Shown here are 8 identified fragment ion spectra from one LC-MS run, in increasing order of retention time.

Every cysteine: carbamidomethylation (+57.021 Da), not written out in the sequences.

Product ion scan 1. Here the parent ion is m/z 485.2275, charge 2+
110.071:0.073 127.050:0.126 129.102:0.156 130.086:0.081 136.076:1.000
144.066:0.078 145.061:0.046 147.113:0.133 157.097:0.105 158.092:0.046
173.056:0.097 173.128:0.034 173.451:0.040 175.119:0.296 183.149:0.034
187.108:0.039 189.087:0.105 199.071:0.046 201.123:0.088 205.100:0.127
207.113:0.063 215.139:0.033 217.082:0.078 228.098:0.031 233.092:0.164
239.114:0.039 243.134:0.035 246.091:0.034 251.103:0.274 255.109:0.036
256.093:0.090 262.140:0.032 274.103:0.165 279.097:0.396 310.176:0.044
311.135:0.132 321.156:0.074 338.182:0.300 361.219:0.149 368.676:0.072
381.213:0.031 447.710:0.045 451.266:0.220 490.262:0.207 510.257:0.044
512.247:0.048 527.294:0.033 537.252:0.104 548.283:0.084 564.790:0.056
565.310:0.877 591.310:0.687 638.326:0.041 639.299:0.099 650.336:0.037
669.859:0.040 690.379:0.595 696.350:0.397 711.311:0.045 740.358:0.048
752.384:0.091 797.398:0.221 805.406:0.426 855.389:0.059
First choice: GDTMNIYR [firm, 99%]
Calculated monoisotopic mass: 968.4386 Da
Precursor error: +1.9 ppm
From protein: Sulfur carrier protein FdhD (fdhD, A0AA86AQS4)
Organism: Sulfurospirillum multivorans
Peak assignments: 175.119 -> y1+ | 338.182 -> y2+ | 451.266 -> y3+ | 565.310 -> y4+ | 696.350 -> y5+ | 797.398 -> y6+ | 173.056 -> b2+ | 274.103 -> b3+ | 158.092 -> y1-NH3+ | 321.156 -> y2-NH3+ | 548.283 -> y4-NH3+ | 447.710 -> y7-H2O++ | 256.093 -> b3-H2O+ | 145.061 -> a2+ | 189.087 -> int DT-CO | 199.071 -> int DT-H2O | 217.082 -> int DT | 246.091 -> int MN | 136.076 -> imm Y

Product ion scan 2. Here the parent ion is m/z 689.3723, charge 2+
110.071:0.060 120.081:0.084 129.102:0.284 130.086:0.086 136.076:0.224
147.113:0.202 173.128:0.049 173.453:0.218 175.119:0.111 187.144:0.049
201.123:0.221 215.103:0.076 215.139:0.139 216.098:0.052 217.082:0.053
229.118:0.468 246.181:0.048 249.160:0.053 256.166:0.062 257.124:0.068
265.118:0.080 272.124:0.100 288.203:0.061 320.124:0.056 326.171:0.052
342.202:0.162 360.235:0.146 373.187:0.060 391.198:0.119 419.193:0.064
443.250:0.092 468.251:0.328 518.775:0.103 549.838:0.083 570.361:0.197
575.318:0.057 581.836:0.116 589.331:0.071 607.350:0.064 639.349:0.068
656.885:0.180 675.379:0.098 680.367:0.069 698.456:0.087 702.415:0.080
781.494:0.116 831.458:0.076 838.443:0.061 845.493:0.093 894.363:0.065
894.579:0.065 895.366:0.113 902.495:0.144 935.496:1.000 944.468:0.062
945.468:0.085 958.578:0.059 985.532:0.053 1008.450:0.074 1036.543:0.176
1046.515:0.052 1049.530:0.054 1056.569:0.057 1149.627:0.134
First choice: VELTPYSLDKGR [firm, 99%]
Calculated monoisotopic mass: 1376.7300 Da
Precursor error: +0.0 ppm
From protein: Translation initiation factor IF-1 (infA, A0AA86APA7)
Organism: Sulfurospirillum multivorans
Peak assignments: 175.119 -> y1+ | 360.235 -> y3+ | 675.379 -> y6+ | 838.443 -> y7+ | 935.496 -> y8+ | 468.251 -> y8++ | 1036.543 -> y9+ | 518.775 -> y9++ | 1149.627 -> y10+ | 575.318 -> y10++ | 229.118 -> b2+ | 342.202 -> b3+ | 443.250 -> b4+ | 201.123 -> a2+ | 680.367 -> precursor-H2O++ | 187.144 -> int LT-CO | 215.139 -> int LT | 136.076 -> imm Y

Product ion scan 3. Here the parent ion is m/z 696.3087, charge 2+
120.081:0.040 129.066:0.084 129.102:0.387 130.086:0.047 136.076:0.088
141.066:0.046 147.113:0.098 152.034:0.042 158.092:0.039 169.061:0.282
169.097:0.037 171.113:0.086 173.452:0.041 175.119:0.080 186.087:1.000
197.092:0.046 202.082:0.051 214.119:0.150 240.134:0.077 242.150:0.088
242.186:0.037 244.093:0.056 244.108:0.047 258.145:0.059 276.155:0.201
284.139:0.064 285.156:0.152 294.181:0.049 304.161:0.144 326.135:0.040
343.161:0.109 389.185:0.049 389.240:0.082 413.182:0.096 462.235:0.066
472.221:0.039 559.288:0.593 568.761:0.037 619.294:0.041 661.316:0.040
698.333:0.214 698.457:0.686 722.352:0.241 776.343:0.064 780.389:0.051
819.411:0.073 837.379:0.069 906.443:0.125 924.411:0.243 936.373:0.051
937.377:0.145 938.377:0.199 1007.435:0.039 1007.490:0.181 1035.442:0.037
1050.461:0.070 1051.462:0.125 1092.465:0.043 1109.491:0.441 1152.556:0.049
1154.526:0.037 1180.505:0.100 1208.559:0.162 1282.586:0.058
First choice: VNELCDELDER [good, 90%]
Calculated monoisotopic mass: 1390.6035 Da
Precursor error: -0.4 ppm
From protein: 2-hydroxyglutaryl-CoA dehydratase (SMUL_2811, A0AA86AP16)
Organism: Sulfurospirillum multivorans
Peak assignments: 175.119 -> y1+ | 304.161 -> y2+ | 661.316 -> y5+ | 776.343 -> y6+ | 936.373 -> y7+ | 214.119 -> b2+ | 343.161 -> b3+ | 158.092 -> y1-NH3+ | 197.092 -> b2-NH3+ | 326.135 -> b3-NH3+

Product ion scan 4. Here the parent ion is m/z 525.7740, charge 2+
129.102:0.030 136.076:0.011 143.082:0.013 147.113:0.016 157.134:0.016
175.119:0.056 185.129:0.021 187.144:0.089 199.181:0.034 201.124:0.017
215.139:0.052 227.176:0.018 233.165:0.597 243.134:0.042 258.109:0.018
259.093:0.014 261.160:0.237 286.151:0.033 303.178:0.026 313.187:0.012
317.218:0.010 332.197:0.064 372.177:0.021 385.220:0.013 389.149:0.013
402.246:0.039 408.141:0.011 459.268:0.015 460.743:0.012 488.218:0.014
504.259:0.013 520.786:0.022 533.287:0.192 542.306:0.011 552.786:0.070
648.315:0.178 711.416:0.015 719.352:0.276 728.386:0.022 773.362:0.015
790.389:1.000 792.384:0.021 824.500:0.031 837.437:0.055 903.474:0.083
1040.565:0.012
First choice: FLAADMVQR [firm, 99%]
Calculated monoisotopic mass: 1049.5328 Da
Precursor error: +0.6 ppm
From protein: Transketolase (SMUL_2669, A0AA86AN61)
Organism: Sulfurospirillum multivorans
Peak assignments: 175.119 -> y1+ | 303.178 -> y2+ | 402.246 -> y3+ | 533.287 -> y4+ | 648.315 -> y5+ | 719.352 -> y6+ | 790.389 -> y7+ | 903.474 -> y8+ | 261.160 -> b2+ | 332.197 -> b3+ | 286.151 -> y2-NH3+ | 773.362 -> y7-NH3+ | 385.220 -> b4-H2O+ | 233.165 -> a2+ | 143.082 -> int AA | 157.134 -> int LA-CO | 185.129 -> int LA | 258.109 -> int AAD | 389.149 -> int AADM

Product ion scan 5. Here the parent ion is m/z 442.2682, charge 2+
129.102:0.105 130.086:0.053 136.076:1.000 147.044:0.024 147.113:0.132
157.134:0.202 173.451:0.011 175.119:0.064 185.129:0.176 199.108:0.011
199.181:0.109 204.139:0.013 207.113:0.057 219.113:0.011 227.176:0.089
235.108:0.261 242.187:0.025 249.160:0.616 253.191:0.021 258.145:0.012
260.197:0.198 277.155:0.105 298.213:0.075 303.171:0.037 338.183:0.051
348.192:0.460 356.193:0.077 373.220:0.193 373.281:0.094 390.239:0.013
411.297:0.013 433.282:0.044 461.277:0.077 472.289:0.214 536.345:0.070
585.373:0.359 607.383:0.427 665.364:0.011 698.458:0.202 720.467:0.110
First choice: YIAYLIK [firm, 99%]
Calculated monoisotopic mass: 882.5215 Da
Precursor error: +0.4 ppm
From protein: Phosphomannomutase / phosphoglucomutase (SMUL_2488, A0AA86DYX0)
Organism: Sulfurospirillum multivorans
Peak assignments: 147.113 -> y1+ | 260.197 -> y2+ | 373.281 -> y3+ | 536.345 -> y4+ | 607.383 -> y5+ | 720.467 -> y6+ | 277.155 -> b2+ | 348.192 -> b3+ | 129.102 -> y1-H2O+ | 130.086 -> y1-NH3+ | 242.187 -> y2-H2O+ | 249.160 -> a2+ | 157.134 -> int IA-CO | 185.129 -> int IA | 199.181 -> int LI-CO | 207.113 -> int AY-CO | 227.176 -> int LI | 235.108 -> int AY | 390.239 -> int YLI | 461.277 -> int IAYL | 136.076 -> imm Y

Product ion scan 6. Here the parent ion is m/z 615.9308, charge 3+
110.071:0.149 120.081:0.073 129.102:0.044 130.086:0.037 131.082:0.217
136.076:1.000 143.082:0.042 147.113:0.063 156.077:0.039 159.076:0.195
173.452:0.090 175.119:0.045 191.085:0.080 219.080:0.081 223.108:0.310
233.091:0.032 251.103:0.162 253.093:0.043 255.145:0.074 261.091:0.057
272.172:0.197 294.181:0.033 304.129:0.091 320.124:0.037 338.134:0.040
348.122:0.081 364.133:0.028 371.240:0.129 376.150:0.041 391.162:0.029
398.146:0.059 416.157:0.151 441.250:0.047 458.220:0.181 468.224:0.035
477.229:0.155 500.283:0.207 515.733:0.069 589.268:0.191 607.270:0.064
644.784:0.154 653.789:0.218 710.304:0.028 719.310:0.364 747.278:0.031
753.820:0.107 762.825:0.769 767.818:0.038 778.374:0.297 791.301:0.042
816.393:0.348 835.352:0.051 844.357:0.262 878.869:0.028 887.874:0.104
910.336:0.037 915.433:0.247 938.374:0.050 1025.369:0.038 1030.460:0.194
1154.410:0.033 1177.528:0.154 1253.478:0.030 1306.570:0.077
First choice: ASYSMEFDHYDEVPR [firm, 99%]
Calculated monoisotopic mass: 1844.7676 Da
Precursor error: +1.6 ppm
From protein: Elongation factor G (fusA, A0AA86AJA1)
Organism: Sulfurospirillum multivorans
Peak assignments: 175.119 -> y1+ | 272.172 -> y2+ | 371.240 -> y3+ | 500.283 -> y4+ | 778.374 -> y6+ | 915.433 -> y7+ | 458.220 -> y7++ | 1030.460 -> y8+ | 515.733 -> y8++ | 1177.528 -> y9+ | 589.268 -> y9++ | 1306.570 -> y10+ | 653.789 -> y10++ | 719.310 -> y11++ | 762.825 -> y12++ | 844.357 -> y13++ | 887.874 -> y14++ | 159.076 -> b2+ | 255.145 -> y2-NH3+ | 644.784 -> y10-H2O++ | 710.304 -> y11-H2O++ | 753.820 -> y12-H2O++ | 835.352 -> y13-H2O++ | 878.869 -> y14-H2O++ | 304.129 -> b3-H2O+ | 391.162 -> b4-H2O+ | 131.082 -> a2+ | 191.085 -> int SM-CO | 219.080 -> int SM | 223.108 -> int SY-CO | 233.091 -> int SY-H2O | 251.103 -> int SY | 253.093 -> int DH | 261.091 -> int ME | 320.124 -> int SYS-H2O | 338.134 -> int SYS | 348.122 -> int SME | 110.071 -> imm H | 120.081 -> imm F | 136.076 -> imm Y
Another precursor seems to contribute: YDHPYDFFK, charge 2, m/z 616.28; its peaks: 147.113 -> y1+ | 294.181 -> y2+ | 416.157 -> b3+ | 441.250 -> y3+ | 791.301 -> b6+ | 816.393 -> y6+ | 938.374 -> b7+

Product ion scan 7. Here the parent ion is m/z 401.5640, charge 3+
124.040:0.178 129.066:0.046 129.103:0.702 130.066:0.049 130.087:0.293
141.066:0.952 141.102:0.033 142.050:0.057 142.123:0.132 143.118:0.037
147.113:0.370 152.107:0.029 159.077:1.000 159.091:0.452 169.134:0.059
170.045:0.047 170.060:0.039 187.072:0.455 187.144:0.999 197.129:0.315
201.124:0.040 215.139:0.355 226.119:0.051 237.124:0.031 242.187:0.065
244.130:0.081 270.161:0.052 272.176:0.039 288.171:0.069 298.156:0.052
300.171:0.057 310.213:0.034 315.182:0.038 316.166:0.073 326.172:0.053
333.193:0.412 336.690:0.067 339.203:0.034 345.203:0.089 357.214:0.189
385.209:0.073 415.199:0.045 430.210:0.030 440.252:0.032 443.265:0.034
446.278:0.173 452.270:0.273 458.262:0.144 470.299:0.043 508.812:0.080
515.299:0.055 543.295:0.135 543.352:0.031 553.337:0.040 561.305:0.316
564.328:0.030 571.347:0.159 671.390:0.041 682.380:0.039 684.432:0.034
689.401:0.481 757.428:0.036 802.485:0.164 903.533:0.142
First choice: GEITIKDIWK [firm, 99%]
Calculated monoisotopic mass: 1201.6707 Da
Precursor error: -0.4 ppm
From protein: Aldehyde oxidoreductase (SMUL_2101, A0AA86AMD8)
Organism: Sulfurospirillum multivorans
Peak assignments: 147.113 -> y1+ | 333.193 -> y2+ | 446.278 -> y3+ | 561.305 -> y4+ | 689.401 -> y5+ | 345.203 -> y5++ | 802.485 -> y6+ | 903.533 -> y7+ | 452.270 -> y7++ | 508.812 -> y8++ | 187.072 -> b2+ | 129.103 -> y1-H2O+ | 130.087 -> y1-NH3+ | 315.182 -> y2-H2O+ | 316.166 -> y2-NH3+ | 543.295 -> y4-H2O+ | 671.390 -> y5-H2O+ | 336.690 -> y5-NH3++ | 443.265 -> y7-H2O++ | 564.328 -> y9-H2O++ | 159.077 -> a2+ | 187.144 -> int IT-CO | 197.129 -> int IT-H2O | 215.139 -> int IT | 242.187 -> int IK | 244.130 -> int KD | 272.176 -> int IW-CO | 300.171 -> int IW | 357.214 -> int IKD | 415.199 -> int DIW | 458.262 -> int TIKD | 470.299 -> int IKDI | 159.091 -> imm W

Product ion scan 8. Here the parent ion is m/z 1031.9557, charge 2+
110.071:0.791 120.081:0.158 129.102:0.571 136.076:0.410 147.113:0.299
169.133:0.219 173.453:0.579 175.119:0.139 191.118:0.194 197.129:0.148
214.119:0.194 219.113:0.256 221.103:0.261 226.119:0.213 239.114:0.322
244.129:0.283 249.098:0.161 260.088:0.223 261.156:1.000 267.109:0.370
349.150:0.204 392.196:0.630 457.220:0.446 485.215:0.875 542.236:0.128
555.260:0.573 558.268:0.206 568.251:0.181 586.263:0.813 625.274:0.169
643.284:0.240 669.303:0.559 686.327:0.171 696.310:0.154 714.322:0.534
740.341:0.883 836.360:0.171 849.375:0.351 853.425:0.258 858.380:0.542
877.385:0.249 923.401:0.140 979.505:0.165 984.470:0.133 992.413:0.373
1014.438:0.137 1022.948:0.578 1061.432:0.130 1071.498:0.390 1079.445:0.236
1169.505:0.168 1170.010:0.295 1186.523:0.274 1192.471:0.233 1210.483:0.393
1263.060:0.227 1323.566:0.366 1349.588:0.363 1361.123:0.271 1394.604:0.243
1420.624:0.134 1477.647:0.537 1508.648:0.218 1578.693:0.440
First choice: AFEHTGAYDSMIANYMNK [firm, 99%]
Calculated monoisotopic mass: 2061.8924 Da
Precursor error: +2.1 ppm
From protein: Bifunctional purine biosynthesis protein PurH (purH, A0AA86AM24)
Organism: Sulfurospirillum multivorans
Peak assignments: 147.113 -> y1+ | 261.156 -> y2+ | 392.196 -> y3+ | 555.260 -> y4+ | 669.303 -> y5+ | 740.341 -> y6+ | 853.425 -> y7+ | 984.470 -> y8+ | 1071.498 -> y9+ | 1186.523 -> y10+ | 1349.588 -> y11+ | 1420.624 -> y12+ | 1477.647 -> y13+ | 1578.693 -> y14+ | 858.380 -> y15++ | 219.113 -> b2+ | 485.215 -> b4+ | 586.263 -> b5+ | 643.284 -> b6+ | 714.322 -> b7+ | 877.385 -> b8+ | 992.413 -> b9+ | 1079.445 -> b10+ | 1210.483 -> b11+ | 1323.566 -> b12+ | 1394.604 -> b13+ | 1508.648 -> b14+ | 836.360 -> b15++ | 129.102 -> y1-H2O+ | 244.129 -> y2-NH3+ | 1169.505 -> y10-NH3+ | 849.375 -> y15-H2O++ | 568.251 -> b5-H2O+ | 625.274 -> b6-H2O+ | 696.310 -> b7-H2O+ | 1061.432 -> b10-H2O+ | 1192.471 -> b11-H2O+ | 191.118 -> a2+ | 457.220 -> a4+ | 558.268 -> a5+ | 686.327 -> a7+ | 1022.948 -> precursor-H2O++ | 221.103 -> int HT-H2O | 239.114 -> int HT | 249.098 -> int EH-H2O | 267.109 -> int EH | 349.150 -> int ANY | 110.071 -> imm H | 120.081 -> imm F | 136.076 -> imm Y

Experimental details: Organisms in this study: Sulfurospirillum multivorans and Sulfurospirillum cavolei NBRC 109482. The sample: material: cells; extract: crude extract, short SDS gel cleanup. The digest was prepared with trypsin. The instrument was Orbitrap Fusion, and the fragmentation method was HCD.